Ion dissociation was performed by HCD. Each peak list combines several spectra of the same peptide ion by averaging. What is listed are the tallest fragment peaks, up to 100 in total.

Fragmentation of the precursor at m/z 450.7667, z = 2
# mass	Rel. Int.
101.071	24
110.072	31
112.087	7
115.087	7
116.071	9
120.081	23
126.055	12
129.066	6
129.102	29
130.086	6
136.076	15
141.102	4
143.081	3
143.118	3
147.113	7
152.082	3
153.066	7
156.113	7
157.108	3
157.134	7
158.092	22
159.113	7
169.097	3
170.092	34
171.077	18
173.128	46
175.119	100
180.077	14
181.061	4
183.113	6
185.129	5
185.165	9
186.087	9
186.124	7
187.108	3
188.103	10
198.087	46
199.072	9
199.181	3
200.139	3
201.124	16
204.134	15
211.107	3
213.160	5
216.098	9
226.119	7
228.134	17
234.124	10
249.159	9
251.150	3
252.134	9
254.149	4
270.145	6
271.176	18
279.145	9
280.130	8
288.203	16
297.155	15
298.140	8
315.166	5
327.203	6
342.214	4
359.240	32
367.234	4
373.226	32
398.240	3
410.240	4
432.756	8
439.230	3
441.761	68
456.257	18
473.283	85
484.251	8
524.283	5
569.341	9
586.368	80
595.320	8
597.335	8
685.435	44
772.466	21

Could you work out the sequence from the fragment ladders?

Taking the precursor at m/z 450.7667 with its charge of 2+, we get a neutral mass of 899.519 Da.

y series, C-terminal end first, starting from the mass of water plus a proton (19.018):
y1 175.119: +156.101 = R
y2 288.203: +113.084 = L/I
y3 359.240: +71.037 = A
y4 473.283: +114.043 = N
y5 586.368: +113.085 = L/I
y6 685.435: +99.067 = V
y7 772.466: +87.031 = S
Interval from the last y ion to the full peptide (MH+): 128.06 = Q

b ladder, read from the N-terminal end, beginning with a proton (1.007):
b2 216.098: +215.091 = tentatively N + T, or Q + S, order unknown
b3 315.166: +99.068 = V

Calculated mass 899.519 Da; matched peptide QSVLNAIR. The ladders do not distinguish L from I.

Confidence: 0.99
Annotated peaks: a1 (101.071) | R-NH3 immonium (112.087) | y1-H2O (157.108) | AI-CO internal (157.134) | y1-NH3 (158.092) | SV-CO internal (159.113) | SV-H2O internal (169.097) | y1 (175.119) | AI internal (185.129) | VL-CO internal (185.165) | NA internal (186.087) | SV internal (187.108) | a2 (188.103) | b2-H2O (198.087) | b2-NH3 (199.072) | LN-CO internal (200.139) | VL internal (213.160) | b2 (216.098) | LN internal (228.134) | y2-NH3 (271.176) | y2 (288.203) | b3-H2O (297.155) | b3-NH3 (298.140) | b3 (315.166) | VLN internal (327.203) | y3-NH3 (342.214) | y3 (359.240) | VLNA internal (398.240) | b4-H2O (410.240) | prec-H2O²⁺ (441.761) | y4-NH3 (456.257) | y4 (473.283) | b5-H2O (524.283) | y5-NH3 (569.341) | y5 (586.368) | b6-H2O (595.320) | y6 (685.435) | y7 (772.466)